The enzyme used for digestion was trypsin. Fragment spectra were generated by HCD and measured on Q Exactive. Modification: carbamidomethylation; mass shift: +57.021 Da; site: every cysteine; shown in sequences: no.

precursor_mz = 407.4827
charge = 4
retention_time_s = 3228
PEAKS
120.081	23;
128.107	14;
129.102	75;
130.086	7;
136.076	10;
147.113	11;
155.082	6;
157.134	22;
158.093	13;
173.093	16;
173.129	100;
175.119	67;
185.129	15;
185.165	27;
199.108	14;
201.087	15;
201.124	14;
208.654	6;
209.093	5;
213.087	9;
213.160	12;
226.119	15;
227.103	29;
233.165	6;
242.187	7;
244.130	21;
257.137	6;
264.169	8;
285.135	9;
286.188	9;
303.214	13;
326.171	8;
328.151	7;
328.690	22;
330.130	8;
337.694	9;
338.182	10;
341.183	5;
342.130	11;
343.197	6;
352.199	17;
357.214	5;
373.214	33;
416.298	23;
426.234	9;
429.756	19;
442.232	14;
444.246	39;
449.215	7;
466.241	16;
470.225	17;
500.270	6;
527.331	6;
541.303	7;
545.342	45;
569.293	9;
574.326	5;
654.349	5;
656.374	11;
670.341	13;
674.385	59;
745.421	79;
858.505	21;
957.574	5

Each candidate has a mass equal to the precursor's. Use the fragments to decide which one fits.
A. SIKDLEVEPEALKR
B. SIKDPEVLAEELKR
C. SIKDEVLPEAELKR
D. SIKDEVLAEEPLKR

Option B, SIKDPEVLAEELKR. b and y ions with a match: 7 for A, 16 for B, 9 for C and 6 for D.

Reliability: 0.99
Interpreted peaks: 175.119 is y1 +R, 303.214 is y2 +K, 416.298 is y3 +L, 208.654 is y3++, 545.342 is y4 +E, 674.385 is y5 +E, 337.694 is y5++, 745.421 is y6 +A, 373.214 is y6++, 858.505 is y7 +L, 429.756 is y7++, 957.574 is y8 +V, 201.124 is b2 +SI, 444.246 is b4 +KD, 541.303 is b5 +P, 670.341 is b6 +E, 158.093 is y1-NH3, 286.188 is y2-NH3, 527.331 is y4-H2O, 264.169 is y4-H2O++, 656.374 is y5-H2O, 328.690 is y5-H2O++, 426.234 is b4-H2O, 173.129 is a2, 157.134 is int LA-CO, 173.093 is int AE-CO, 185.129 is int LA, 185.165 is int VL-CO, 199.108 is int PE-CO, 201.087 is int AE, 209.093 is int PE-H2O, 213.087 is int DP, 213.160 is int VL, 227.103 is int PE, 242.187 is int IK, 244.130 is int KD, 326.171 is int PEV, 330.130 is int AEE, 341.183 is int KDP, 342.130 is int DPE, 357.214 is int IKD, 470.225 is int KDPE, 500.270 is int EELK